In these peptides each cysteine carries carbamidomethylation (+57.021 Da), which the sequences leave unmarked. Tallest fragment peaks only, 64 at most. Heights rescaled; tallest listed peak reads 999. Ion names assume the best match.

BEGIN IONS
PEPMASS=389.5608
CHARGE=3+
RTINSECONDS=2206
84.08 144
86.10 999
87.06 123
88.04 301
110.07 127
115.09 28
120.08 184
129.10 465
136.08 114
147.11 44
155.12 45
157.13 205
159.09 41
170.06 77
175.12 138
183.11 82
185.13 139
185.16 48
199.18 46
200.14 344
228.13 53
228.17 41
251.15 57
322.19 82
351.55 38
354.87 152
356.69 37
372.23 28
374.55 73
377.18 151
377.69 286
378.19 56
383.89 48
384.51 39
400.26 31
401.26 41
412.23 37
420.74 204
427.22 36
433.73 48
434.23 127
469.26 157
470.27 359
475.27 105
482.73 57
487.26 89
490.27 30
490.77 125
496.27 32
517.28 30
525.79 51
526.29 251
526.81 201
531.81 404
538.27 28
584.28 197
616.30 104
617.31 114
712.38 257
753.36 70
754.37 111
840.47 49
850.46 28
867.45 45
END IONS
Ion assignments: 175.12 y1+ | 322.19 y2+ | 469.26 y3+ | 584.28 y4+ | 712.38 y5+ | 356.69 y5++ | 840.47 y6+ | 420.74 y6++ | 470.27 y7++ | 526.81 y8++ | 351.55 y8+++ | 228.13 b2+ | 412.23 y6-NH3++ | 87.06 a1+ | 200.14 a2+ | 383.89 p-NH3+++ | 228.17 int VK | 84.08 K-NH3 immonium | 86.10 L/I immonium | 88.04 D immonium | 120.08 F immonium
Peptide: NLVKKDFFR
Reliability: very high
Could also be: -
Precursor mass error: -0.2 ppm
Matched intensity: 48%
Bonds covered: 8 of 8
Taxon: Homo sapiens

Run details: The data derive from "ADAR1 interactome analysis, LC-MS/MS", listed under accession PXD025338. Taxonomy: Homo sapiens. Transduced HEK-293T cells lysed in 1% NP-40; anti-FLAG or anti-MYC immunoprecipitation, urea wash and 8 M urea elution; LC-MS/MS on Q Exactive, searched as human isoforms database. Sample conditions: strain: HEK-293T; material: cells. The peptides come from proteins digested with trypsin. The spectra come from Q Exactive, and fragmentation was by HCD.